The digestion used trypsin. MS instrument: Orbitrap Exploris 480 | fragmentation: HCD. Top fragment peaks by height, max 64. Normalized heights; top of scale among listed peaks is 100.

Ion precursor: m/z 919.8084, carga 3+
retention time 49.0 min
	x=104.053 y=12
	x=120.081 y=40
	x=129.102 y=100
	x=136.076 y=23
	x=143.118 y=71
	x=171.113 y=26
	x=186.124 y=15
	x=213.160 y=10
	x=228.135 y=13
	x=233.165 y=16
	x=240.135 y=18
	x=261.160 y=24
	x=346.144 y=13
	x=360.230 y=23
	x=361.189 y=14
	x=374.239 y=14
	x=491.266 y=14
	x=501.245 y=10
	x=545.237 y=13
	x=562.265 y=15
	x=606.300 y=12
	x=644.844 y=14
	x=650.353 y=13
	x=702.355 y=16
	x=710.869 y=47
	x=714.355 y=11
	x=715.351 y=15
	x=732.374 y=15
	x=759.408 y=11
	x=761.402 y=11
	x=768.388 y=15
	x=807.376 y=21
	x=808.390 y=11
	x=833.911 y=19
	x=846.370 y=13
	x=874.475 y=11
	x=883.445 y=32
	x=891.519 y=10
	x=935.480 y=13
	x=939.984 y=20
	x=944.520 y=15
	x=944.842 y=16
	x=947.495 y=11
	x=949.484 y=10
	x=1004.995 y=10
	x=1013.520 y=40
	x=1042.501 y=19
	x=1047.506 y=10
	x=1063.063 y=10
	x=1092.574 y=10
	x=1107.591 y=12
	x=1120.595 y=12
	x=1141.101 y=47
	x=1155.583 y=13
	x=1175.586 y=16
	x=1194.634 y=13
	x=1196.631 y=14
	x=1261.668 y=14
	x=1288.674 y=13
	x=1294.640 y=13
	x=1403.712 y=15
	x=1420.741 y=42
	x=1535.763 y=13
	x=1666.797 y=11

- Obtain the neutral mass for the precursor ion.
  In daltons, 2756.403, from (m/z − 1.00728) × 3.

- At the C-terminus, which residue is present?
  Asparagine, i.e. N.

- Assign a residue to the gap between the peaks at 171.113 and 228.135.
  The separation is 57.022, consistent with glycine (G) at residue mass 57.021.

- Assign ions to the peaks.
  y3 (374.239), y5 (650.353), y7 (891.519), y9 (1107.591), y10 (1194.634), y12 (1420.741), y12++ (710.869), y13 (1535.763), y13++ (768.388), y14 (1666.797), y14++ (833.911), y15++ (883.445), y16++ (939.984), y17++ (1013.520), y18++ (1063.063), b2 (171.113), b3 (228.135), b8 (732.374), y12-NH3 (1403.712), y12-NH3++ (702.355), y17-NH3++ (1004.995), b6-H2O (501.245), b8-H2O (714.355), b8-NH3 (715.351), a2 (143.118), int IV (213.160), int FI-CO (233.165), int FI (261.160), int VMD (346.144), int VFI (360.230), int FNV (361.189), Imm-M (104.053), Imm-F (120.081)

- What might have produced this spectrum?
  {"GIGSGFNVFIVMDPESTDKLFEKLN": "90%"}

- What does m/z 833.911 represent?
  Identity of m/z 833.911: y14++ - the last 14 residues (MDPESTDKLFEKLN), charge 2+.

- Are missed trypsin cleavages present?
  2, namely after K19 and K23.

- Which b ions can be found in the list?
  b2, b3 and b8.

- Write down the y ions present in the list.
  y3, y5, y7, y9, y10, y12, y13, y14, y15, y16, y17 and y18.